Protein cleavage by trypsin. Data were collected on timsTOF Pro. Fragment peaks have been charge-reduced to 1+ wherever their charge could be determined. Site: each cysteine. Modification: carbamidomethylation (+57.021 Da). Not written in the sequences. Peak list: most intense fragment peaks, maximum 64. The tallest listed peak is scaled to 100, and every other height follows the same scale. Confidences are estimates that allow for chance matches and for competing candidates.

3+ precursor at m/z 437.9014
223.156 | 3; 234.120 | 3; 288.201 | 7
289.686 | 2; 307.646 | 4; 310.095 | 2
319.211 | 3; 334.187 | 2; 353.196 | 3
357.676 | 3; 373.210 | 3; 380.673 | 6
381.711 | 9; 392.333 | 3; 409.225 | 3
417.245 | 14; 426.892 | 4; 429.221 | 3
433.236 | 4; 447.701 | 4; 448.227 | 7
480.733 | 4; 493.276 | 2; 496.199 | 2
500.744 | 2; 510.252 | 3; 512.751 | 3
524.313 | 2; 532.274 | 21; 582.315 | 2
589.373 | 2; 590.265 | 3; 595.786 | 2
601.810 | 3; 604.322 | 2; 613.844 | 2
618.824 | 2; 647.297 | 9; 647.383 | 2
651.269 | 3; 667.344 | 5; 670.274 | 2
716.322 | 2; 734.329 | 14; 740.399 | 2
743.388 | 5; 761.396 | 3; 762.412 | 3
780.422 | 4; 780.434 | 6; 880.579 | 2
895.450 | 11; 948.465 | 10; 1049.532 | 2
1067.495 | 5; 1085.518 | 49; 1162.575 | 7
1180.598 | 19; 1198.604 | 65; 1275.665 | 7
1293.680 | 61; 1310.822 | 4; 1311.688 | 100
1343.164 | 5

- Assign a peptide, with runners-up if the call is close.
  IIHK(+86.04)SDDEIR - very likely, 90%

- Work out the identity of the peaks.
  288.201 → y2+
417.245 → y3+
532.274 → y4+
647.297 → y5+
734.329 → y6+
948.465 → y7+
1085.518 → y8+
1198.604 → y9+
289.686 → b4++
780.422 → b6+
895.450 → b7+
448.227 → b7++
512.751 → b8++
716.322 → y6-H2O+
1180.598 → y9-H2O+
647.383 → b5-H2O+
762.412 → b6-H2O+
381.711 → b6-H2O++
1311.688 → prec+